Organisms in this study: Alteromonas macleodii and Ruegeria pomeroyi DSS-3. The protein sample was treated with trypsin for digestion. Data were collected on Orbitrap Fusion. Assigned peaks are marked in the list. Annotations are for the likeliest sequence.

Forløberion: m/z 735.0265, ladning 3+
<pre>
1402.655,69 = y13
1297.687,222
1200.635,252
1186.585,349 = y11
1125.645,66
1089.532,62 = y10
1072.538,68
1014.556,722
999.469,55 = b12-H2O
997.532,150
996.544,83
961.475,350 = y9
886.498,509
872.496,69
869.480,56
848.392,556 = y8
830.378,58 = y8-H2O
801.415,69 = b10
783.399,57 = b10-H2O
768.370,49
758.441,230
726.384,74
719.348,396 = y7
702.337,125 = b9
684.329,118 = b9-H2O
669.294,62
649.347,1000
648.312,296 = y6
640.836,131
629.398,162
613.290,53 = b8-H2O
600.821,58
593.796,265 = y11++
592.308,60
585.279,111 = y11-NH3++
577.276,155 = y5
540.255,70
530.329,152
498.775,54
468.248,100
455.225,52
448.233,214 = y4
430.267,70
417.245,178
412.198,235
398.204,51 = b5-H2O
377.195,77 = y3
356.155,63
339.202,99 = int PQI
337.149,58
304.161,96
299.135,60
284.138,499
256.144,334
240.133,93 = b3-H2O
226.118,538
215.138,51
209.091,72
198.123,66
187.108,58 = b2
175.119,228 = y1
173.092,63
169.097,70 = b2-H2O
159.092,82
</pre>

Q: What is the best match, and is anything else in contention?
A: VSAASASGAVSEPQIEAAEAAMR (99%)
Likely co-fragmented peptide: ATPWQQEVILER/2 at m/z 735.39, with 173.092 is b2, 304.161 is y2, 417.245 is y3, 530.329 is y4, 629.398 is y5, 758.441 is y6, 886.498 is y7, 1014.556 is y8, 1200.635 is y9, 1297.687 is y10